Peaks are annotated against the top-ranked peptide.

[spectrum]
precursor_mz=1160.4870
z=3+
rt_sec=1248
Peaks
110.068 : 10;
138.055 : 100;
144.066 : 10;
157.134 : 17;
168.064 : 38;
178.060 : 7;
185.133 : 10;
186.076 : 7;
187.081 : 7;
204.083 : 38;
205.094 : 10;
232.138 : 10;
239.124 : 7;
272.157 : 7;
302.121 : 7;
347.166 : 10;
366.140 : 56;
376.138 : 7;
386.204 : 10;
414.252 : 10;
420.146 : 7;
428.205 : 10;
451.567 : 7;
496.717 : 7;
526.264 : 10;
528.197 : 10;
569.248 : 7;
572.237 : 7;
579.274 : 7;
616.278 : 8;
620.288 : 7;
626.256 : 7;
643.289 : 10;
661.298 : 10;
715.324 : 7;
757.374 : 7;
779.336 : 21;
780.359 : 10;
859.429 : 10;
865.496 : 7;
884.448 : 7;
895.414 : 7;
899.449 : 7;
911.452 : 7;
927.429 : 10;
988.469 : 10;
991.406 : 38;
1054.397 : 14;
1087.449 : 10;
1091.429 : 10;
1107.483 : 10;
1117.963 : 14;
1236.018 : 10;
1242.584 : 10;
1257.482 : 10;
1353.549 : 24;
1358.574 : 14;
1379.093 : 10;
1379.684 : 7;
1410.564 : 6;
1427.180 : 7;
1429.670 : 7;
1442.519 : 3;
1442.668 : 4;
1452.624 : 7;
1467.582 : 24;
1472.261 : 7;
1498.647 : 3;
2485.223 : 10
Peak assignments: 991.406 y9+, 1353.549 y24++, 1467.582 y13+, 779.336 y7+, 157.134 a2+, 232.138 y2+, 643.289 b6-H2O+, 1236.018 b22-H2O++, 347.166 y3+, 661.298 b6+, 1087.449 y10-CH4SO+, 272.157 b3+, 1410.564 y12+
Sequences that fit:
1. ALSC(cam)QTLAAGYYHTEC(cam)VSGC(cam)VC(cam)PDGLM(ox)DDGR - high
Modified residues: carbamidomethylation on C4, carbamidomethylation on C16, carbamidomethylation on C20, carbamidomethylation on C22 and oxidation on M27; Calculated monoisotopic mass: 3478.4356 Da; Error: +1.0 ppm; Bonds covered: 9 of 30; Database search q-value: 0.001; Protein match: Mucin-2 (MUC2, Q02817)

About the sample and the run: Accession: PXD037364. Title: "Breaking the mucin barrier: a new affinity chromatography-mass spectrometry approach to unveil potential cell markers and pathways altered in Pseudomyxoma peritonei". Species listed for the study: Homo sapiens and Trypanosoma cruzi cruzi. Mucin homogenised, Con A then albumin/IgG depletion columns, acetone precipitation, EasyPep trypsin digestion; nanoLC on TripleTOF 6600+, pooled DDA runs for spectral library, samples by SWATH DIA. The digesting enzyme was trypsin. The mass spectrometer used for acquisition was TripleTOF 6600.